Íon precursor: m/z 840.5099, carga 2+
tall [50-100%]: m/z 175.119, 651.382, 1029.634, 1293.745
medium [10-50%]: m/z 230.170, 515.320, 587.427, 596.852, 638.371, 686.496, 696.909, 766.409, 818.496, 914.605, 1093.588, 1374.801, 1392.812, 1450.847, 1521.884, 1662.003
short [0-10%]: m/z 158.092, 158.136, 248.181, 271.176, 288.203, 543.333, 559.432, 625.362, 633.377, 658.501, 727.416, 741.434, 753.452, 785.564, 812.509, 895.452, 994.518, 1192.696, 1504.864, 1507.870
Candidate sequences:
- [TMT6plex]-K[TMT6plex]VVEDYTVLR (prob. 0.99)
Molecular formula: C71[13C]8H132N16[15N]2O21; Monoisotopic mass: 1679.0024 Da; Share of listed intensity explained: 81%; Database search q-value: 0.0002; Protein: Type II pantothenate kinase (coaW, Q99SC8); Protein positions: 235-244; Protein's organism: Staphylococcus aureus; Residues whose order the peaks leave open: none
Fragment matches: 175.119: y1 | 288.203: y2 | 651.382: y5 | 766.409: y6 | 895.452: y7 | 994.518: y8 | 1093.588: y9 | 587.427: b1 | 686.496: b2 | 785.564: b3 | 914.605: b4 | 1029.634: b5 | 515.320: b5 2+ | 1192.696: b6 | 596.852: b6 2+ | 1293.745: b7 | 1392.812: b8 | 696.909: b8 2+ | 753.452: b9 2+ | 158.092: y1-NH3 | 271.176: y2-NH3 | 633.377: y5-H2O | 638.371: b7-H2O 2+ | 1374.801: b8-H2O | 559.432: a1 | 658.501: a2 | 230.170: whole tag

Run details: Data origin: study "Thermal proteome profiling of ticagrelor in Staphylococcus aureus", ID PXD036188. The specimen is from Staphylococcus aureus. Sample conditions: tmt mix: ticagrelor doses and temperatures (2D thermal proteome profiling). For digestion, trypsin was used. The mass spectrometer was Q Exactive.